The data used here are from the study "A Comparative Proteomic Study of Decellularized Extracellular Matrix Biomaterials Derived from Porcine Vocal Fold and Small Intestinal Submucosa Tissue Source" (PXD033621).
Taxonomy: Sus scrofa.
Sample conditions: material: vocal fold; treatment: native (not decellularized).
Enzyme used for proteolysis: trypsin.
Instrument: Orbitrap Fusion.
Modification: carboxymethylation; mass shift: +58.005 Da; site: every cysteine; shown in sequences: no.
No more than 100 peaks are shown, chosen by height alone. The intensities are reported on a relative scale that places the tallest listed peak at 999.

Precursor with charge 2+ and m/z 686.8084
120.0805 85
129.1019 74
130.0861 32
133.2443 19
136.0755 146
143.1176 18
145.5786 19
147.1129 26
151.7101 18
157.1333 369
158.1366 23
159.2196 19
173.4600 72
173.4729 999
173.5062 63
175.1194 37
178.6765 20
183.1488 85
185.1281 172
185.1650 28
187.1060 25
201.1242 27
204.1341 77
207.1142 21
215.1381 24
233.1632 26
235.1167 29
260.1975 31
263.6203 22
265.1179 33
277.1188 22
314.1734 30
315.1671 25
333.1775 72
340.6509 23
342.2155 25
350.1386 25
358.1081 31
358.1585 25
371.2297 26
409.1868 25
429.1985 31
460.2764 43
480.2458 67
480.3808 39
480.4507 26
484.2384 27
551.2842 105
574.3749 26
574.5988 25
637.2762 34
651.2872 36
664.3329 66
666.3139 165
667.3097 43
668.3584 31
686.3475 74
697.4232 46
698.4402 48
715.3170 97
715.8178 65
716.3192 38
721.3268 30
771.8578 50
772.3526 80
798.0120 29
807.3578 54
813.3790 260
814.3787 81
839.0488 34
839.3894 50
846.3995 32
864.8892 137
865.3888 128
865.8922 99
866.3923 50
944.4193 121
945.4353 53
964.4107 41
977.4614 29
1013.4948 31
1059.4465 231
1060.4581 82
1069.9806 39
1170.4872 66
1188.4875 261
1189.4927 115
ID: ALEDMFDAFEGK - high, 99%
Mods: none | Monoisotopic mass: 1371.6017 Da | Share of listed intensity explained: 43% | Cleavages seen: 11 of 11 | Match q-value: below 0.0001 | Neutral mass: 1371.602 Da
Peak assignments:
immonium F: 120.0805
y1-H2O: 129.1019
y1-NH3: 130.0861
y1: 147.1129
a2: 157.1333
a2 iso1: 158.1366
b2: 185.1281
y2-NH3: 187.1060
y2: 204.1341
internal FE: 277.1188
b3: 314.1734
y3-H2O: 315.1671
y3: 333.1775
internal LED: 358.1585
b4: 429.1985
y4: 480.2458
y5: 551.2842
y11++: 651.2872
y6: 666.3139
y7: 813.3790
y7 iso1: 814.3787
y8: 944.4193
y9: 1059.4465
y9 iso1: 1060.4581
y10-H2O: 1170.4872
y10: 1188.4875
y10 iso1: 1189.4927